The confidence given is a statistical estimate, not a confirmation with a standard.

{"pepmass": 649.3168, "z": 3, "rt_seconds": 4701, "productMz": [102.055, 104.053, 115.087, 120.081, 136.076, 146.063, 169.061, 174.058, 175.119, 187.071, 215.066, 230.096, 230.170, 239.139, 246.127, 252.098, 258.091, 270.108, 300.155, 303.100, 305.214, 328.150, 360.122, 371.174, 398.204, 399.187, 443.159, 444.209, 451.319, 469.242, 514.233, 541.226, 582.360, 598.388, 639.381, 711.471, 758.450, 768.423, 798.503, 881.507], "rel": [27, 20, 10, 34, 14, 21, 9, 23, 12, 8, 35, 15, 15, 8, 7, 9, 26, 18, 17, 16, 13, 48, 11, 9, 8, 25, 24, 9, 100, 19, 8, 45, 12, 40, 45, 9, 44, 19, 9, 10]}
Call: (ac)-MEGTVFTPC(cam)LEGMK(tmtpro)
ID confidence: very high, 99%
Mods: acetylation on the N-terminus, carbamidomethylation on C9 and a TMTpro tag on K14
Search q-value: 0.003
Measured neutral mass: 1944.929 Da
Residues the ladder does not order: T4-C9
Interpreted peaks: 102.055: imm. E, 104.053: imm. M, 120.081: imm. F, 146.063: a1, 174.058: b1, 300.155: internal-LEG, 303.100: b2, 305.214: intact tag, 360.122: b3, 371.174: internal-PC(cam)L, 443.159: b4-H2O, 451.319: y1, 582.360: y2, 639.381: y3, 768.423: y4, 881.507: y5

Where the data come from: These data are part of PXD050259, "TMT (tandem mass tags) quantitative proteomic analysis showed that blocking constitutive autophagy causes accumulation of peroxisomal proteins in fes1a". Species of origin: Arabidopsis thaliana. Conditions of this sample: material: seedlings; medium: MS solid medium. Protease: trypsin. Mass spectrometer Q Exactive HF, fragmentation HCD.